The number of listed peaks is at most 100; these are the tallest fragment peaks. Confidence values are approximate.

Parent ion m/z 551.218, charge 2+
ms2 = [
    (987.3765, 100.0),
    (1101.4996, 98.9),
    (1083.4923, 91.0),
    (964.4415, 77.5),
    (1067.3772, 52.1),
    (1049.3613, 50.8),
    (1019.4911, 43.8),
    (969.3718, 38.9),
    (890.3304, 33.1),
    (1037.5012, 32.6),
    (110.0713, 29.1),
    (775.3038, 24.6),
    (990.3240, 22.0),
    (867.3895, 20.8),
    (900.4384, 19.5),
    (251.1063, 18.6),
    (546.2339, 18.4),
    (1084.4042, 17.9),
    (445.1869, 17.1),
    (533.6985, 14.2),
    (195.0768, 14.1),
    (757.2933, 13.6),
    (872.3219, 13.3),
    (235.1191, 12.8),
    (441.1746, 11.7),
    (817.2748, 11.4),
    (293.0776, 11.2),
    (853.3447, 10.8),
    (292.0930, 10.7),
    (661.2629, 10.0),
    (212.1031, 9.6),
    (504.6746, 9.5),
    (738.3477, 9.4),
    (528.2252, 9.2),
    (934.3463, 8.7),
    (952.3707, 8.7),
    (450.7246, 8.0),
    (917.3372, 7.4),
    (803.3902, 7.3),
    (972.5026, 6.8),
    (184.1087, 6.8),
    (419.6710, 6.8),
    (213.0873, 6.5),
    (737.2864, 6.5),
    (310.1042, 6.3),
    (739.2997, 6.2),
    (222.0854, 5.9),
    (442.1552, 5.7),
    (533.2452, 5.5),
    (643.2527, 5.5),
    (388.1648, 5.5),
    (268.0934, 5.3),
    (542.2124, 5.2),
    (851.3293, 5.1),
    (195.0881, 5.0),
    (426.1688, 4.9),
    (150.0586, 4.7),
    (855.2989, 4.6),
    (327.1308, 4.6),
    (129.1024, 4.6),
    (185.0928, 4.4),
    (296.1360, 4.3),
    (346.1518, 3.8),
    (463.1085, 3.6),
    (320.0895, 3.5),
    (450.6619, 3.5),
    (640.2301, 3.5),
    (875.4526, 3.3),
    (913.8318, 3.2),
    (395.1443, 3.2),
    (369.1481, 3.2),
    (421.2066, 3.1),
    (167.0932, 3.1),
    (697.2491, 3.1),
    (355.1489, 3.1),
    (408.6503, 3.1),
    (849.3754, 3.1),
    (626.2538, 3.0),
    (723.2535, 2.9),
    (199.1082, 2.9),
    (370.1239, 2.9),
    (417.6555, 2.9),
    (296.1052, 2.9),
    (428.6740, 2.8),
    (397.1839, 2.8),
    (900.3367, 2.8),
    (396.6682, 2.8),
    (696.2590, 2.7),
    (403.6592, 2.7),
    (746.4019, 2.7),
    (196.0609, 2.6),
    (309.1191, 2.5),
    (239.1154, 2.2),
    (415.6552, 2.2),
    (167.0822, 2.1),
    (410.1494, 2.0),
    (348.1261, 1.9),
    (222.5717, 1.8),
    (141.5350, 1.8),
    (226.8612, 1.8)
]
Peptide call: NPDNDTGHTM
Match confidence: 0.99
Mods: none
Elemental formula: C42H64N14O19S
Calculated monoisotopic mass: 1100.4193 Da
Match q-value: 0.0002
Protein's organism: Homo sapiens
Neutral mass: 1100.421 Da
Order not fixed by the main ion series: none
Assigned peaks:
110.0713,Imm-H
150.0586,y1
184.1087,a2
195.0768,b2-17
212.1031,b2
251.1063,y2
296.1360,TGH internal
309.1191,b3-18
310.1042,b3-17
327.1308,b3
388.1648,y3
397.1839,TGHT internal
417.6555,b8-17(2+)
426.1688,b8(2+)
441.1746,b4
442.1552,PDND internal
445.1869,y4
528.2252,y5-18
542.2124,precursor-18(2+)
546.2339,y5
643.2527,y6-18
661.2629,y6
696.2590,b7-18
697.2491,b7-17
757.2933,y7-18
775.3038,y7
851.3293,b8
872.3219,y8-18
890.3304,y8
952.3707,b9
969.3718,y9-18
987.3765,y9

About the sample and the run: Taxon: Homo sapiens. The workflow contained no protease digestion step. The mass spectrometer was Orbitrap Ascend.